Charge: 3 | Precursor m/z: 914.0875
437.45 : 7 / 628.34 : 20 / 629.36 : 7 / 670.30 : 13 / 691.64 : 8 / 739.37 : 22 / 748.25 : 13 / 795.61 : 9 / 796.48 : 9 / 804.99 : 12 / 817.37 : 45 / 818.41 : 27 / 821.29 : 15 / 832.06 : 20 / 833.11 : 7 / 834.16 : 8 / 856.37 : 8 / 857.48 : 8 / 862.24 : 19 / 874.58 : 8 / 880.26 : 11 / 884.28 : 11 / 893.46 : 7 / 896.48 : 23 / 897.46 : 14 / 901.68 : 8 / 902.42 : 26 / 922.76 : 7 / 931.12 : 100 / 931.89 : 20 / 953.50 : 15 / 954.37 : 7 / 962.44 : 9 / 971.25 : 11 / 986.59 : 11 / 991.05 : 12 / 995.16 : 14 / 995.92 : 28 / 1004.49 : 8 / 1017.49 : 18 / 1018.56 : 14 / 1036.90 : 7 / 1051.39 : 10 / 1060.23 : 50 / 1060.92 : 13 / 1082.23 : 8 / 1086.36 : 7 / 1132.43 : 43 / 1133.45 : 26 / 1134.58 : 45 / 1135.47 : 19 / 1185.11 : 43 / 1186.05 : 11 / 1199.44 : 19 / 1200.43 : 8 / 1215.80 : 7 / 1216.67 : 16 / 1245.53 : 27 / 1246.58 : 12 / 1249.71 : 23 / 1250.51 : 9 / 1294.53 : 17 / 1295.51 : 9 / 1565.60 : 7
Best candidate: unidentified
Measured neutral mass: 2739.241 Da

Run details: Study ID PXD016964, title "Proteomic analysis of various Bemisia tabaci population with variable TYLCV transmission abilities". The sample was taken from Bemisia tabaci. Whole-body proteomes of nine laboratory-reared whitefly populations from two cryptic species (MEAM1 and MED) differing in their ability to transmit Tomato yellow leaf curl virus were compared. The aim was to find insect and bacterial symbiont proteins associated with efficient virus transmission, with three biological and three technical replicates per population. Conditions of this sample: material: whole adult insects; medium: cotton seedlings. Cleavage enzyme: trypsin. Instrument = LTQ Orbitrap Velos. The fragment scans are low resolution (about ±0.5 m/z).